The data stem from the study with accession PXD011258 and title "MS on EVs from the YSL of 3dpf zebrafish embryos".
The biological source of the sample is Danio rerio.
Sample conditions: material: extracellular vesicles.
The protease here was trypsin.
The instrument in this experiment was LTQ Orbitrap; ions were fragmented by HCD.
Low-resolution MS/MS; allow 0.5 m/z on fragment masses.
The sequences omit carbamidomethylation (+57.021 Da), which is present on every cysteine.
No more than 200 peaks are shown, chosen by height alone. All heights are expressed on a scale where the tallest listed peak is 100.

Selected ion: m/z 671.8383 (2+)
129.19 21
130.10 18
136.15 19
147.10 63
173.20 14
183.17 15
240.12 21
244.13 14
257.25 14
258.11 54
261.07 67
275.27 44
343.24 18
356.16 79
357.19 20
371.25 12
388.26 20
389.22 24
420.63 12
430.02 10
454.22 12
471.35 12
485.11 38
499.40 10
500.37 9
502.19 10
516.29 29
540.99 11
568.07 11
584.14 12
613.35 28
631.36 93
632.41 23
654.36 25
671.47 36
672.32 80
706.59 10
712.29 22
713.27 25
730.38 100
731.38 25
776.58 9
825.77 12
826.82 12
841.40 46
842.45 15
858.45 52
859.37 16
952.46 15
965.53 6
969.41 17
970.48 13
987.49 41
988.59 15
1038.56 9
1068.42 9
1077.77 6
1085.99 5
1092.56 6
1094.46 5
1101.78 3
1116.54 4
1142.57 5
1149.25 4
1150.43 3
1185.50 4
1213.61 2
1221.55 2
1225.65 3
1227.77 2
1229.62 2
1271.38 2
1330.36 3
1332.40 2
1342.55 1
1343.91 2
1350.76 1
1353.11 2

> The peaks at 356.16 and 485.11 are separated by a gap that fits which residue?
Peak-to-peak difference 128.95; matches glutamate (E), residue mass 129.04.

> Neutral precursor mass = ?
By the relation M = (m/z − 1.00728) × 2, M is 1341.662 Da.

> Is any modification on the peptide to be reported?
Yes. Mods: cyclisation to pyroglutamate on the N-terminus.

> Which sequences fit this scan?
(pyro)-QLMEQVDQIQK (prob. 0.99)

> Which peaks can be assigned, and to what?
730.38,y6
631.36,y5
356.16,b3
147.10,y1
258.11,y2-NH3
858.45,y7
841.40,y7-NH3
275.27,y2
987.49,y8
485.11,b4
516.29,y4
613.35,b5 or y5-H2O
731.38,y6 M+1
632.41,y5 M+1
712.29,b6
388.26,y3
357.19,b3 M+1
859.37,y7 M+1
988.59,y8 M+1
842.45,y7-NH3 M+1
257.25,y2-H2O
371.25,y3-NH3
430.02,y7++
1068.42,b9
1213.61,y10-H2O

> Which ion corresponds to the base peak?
The identity of the m/z 730.38 peak is y6: the last 6 residues (VDQIQK), charge 1+.

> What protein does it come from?
Tmed9 protein (tmed9, Q561X2), residues 158 to 168.